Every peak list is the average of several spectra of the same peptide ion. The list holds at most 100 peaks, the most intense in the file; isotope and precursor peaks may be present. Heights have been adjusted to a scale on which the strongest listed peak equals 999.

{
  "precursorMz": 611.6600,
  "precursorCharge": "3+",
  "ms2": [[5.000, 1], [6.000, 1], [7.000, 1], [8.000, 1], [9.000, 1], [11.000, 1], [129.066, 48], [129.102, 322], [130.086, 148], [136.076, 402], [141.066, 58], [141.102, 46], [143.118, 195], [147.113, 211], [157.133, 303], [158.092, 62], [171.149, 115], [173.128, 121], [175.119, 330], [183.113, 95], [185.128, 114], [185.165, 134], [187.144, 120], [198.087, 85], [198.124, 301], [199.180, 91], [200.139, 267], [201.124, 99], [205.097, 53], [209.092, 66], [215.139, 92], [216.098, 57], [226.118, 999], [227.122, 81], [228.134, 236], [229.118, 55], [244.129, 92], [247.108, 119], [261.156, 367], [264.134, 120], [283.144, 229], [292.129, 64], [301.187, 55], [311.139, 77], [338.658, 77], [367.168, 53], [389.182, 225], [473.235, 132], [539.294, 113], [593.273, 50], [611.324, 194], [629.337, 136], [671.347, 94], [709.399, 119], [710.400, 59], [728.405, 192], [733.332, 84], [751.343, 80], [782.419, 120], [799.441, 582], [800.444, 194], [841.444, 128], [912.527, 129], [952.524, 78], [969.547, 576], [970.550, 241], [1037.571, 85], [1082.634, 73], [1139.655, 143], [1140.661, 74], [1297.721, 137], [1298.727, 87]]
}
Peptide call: PQYFGTGLGIAVRPDNK, almost certain, 99%
Mods: none
Cleavages seen: 14 of 16
Order taken from the database: P1-Q2, P14-D15
Assignments:
- 226.118: b2
- 799.441: y7
- 969.547: y9
- 136.076: immonium Y
- 261.156: y2
- 129.102: y1-H2O
- 157.133: internal-IA-CO
- 198.124: a2
- 970.550: y9 13C
- 228.134: internal-GLG
- 283.144: internal-YF-CO
- 389.182: b3
- 147.113: y1
- 800.444: y7 13C
- 728.405: y6
- 130.086: y1-NH3
- 1139.655: y11
- 1297.721: y13
- 629.337: y5
- 473.235: y4
- 912.527: y8
- 264.134: internal-QY-CO
- 782.419: y7-NH3
- 185.128: internal-IA
- 244.129: y2-NH3
- 1298.727: y13 13C
- 198.087: internal-GTG-H2O
- 733.332: b7-H2O
- 227.122: b2 13C
- 751.343: b7
- 952.524: y9-NH3
- 311.139: internal-YF
- 1140.661: y11 13C
- 1082.634: y10
- 209.092: b2-NH3
- 292.129: internal-QY
- 216.098: internal-GTG
- 205.097: internal-FG
- 593.273: b5

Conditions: This sample is of Escherichia coli origin. Peptide fragmentation: HCD.